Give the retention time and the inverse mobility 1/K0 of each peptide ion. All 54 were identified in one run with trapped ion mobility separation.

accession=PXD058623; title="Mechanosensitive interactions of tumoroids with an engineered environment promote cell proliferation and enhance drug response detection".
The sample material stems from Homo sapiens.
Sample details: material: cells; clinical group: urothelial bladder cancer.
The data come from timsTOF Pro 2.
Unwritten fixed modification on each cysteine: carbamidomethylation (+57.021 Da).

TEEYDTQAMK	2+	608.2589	10.5	0.870
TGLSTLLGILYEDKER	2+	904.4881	40.9	1.171
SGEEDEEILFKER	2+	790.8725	21.6	1.013
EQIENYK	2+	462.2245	9.1	0.779
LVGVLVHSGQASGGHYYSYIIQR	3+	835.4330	27.6	1.037
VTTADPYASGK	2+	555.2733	9.9	0.841
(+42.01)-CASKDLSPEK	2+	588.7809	23.9	0.858
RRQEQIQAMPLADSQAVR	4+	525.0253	16.9	0.815
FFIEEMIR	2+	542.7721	35.8	0.852
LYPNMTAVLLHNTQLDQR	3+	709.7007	33.6	0.864
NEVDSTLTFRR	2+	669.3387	17.0	0.934
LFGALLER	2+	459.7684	31.5	0.787
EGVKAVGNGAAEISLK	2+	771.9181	38.9	1.010
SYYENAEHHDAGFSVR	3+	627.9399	14.2	0.871
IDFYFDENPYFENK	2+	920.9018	36.8	1.072
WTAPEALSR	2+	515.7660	21.1	0.808
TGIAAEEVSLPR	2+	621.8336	24.6	0.906
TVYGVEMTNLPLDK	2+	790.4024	31.8	1.032
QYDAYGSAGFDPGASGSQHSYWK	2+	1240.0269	24.9	1.207
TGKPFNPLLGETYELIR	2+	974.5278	35.5	1.153
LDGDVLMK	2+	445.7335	20.0	0.761
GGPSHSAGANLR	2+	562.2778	6.2	0.827
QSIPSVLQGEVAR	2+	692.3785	27.4	0.956
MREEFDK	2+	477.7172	7.8	0.773
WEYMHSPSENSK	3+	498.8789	14.1	0.773
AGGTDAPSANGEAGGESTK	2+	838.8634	6.8	0.967
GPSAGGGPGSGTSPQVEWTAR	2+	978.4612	20.0	1.062
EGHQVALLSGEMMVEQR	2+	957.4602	28.2	1.111
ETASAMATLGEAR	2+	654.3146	19.0	0.907
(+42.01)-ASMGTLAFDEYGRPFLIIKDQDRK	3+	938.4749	37.4	1.049
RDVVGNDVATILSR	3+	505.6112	28.2	0.792
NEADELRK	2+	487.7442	6.7	0.783
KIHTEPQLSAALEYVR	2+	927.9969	27.1	1.100
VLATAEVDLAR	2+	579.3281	22.8	0.885
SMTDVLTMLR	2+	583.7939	37.3	0.856
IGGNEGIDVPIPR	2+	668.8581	28.7	0.918
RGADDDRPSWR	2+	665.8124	8.4	0.879
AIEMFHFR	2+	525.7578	27.6	0.845
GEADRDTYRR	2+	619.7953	5.3	0.850
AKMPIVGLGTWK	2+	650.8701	29.6	0.926
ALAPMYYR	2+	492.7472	21.1	0.821
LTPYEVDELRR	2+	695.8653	19.9	0.982
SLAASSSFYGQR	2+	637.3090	17.7	0.896
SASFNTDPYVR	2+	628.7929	18.6	0.883
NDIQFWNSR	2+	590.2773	26.7	0.861
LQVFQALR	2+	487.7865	29.1	0.804
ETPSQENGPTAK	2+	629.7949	6.1	0.852
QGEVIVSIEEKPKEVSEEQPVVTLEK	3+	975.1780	27.5	1.052
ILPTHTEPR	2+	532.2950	8.6	0.838
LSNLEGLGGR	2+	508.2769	18.5	0.792
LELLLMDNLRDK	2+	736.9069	33.7	1.035
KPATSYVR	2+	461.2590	6.8	0.778
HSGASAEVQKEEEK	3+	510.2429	5.6	0.811
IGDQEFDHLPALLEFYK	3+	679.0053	40.0	0.826